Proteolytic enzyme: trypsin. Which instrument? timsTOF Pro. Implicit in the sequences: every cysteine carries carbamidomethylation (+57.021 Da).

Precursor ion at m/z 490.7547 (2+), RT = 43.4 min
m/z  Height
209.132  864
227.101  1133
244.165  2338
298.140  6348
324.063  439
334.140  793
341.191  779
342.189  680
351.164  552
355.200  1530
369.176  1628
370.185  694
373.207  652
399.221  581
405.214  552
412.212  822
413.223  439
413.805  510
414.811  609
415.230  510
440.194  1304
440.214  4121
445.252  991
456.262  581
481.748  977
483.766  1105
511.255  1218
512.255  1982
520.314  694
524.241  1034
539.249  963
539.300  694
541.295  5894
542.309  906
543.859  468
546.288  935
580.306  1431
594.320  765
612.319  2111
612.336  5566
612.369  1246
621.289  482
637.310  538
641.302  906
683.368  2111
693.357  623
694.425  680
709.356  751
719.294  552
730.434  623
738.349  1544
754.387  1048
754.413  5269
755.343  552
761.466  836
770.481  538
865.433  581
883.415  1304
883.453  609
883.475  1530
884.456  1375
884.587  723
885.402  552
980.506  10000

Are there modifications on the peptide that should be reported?
No, nothing to report.

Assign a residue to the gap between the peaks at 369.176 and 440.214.
The observed gap, 71.038, agrees with the residue mass of alanine (A), 71.037.

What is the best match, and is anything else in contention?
{"PEAAAPAEPK": 0.99}

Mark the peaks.
227.101: b2
244.165: y2
298.140: b3
342.189: y7(2+)
351.164: b4-H2O
355.200: y3-H2O
369.176: b4
373.207: y3
440.214: b5
481.748: p-H2O(2+)
541.295: y5
594.320: y6-H2O
612.336: y6
683.368: y7
754.413: y8
865.433: y9-H2O
883.453: y9
980.506: p

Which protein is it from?
Small ribosomal subunit protein uS9 (rpsI, B8H554), residues 17 to 26.

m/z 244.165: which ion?
The ion at m/z 244.165 is y2, corresponding to the last 2 residues (PK), charge 1+.

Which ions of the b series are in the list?
b2, b3, b4 and b5.

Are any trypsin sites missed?
None.